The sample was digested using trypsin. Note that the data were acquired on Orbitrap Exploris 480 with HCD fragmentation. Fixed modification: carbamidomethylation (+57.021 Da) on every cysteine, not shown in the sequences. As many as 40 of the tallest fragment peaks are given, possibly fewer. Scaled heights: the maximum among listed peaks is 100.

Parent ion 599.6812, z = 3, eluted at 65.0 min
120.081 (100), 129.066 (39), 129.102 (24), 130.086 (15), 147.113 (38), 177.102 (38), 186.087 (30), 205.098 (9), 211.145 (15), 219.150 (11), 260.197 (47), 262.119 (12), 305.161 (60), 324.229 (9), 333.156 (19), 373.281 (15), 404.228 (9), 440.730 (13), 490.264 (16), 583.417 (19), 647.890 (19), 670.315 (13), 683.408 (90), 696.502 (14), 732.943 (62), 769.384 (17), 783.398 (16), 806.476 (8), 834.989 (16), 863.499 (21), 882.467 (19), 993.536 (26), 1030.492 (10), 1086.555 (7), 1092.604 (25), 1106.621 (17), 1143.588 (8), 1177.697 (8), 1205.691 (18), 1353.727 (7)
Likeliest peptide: AGGFVAERPTDIPLILK
Reliability: 99%
Also possible: none found
Modifications: none
Molecular formula: C83H137N21O23
Error: +1.2 ppm
Intensity explained: 75%
Neutral mass: 1796.022 Da
Order taken from the database: E7-D11, P13-L14
Marked peaks: {"y1 +K": 147.113, "y2 +L": 260.197, "y3 +I": 373.281, "y5 +PL": 583.417, "y6 +I": 696.502, "y11^2": 647.890, "y12^2 +A": 683.408, "y13^2 +V": 732.943, "y14^2 +F": 806.476, "y15^2 +G": 834.989, "y16^2 +G": 863.499, "b2 +AG": 129.066, "b3 +G": 186.087, "b4 +F": 333.156, "y1-18": 129.102, "y1-17": 130.086, "a4": 305.161, "internal GF-28": 177.102, "internal GF": 205.098, "internal IP": 211.145, "internal GGF": 262.119, "internal IPL": 324.229, "immonium F": 120.081}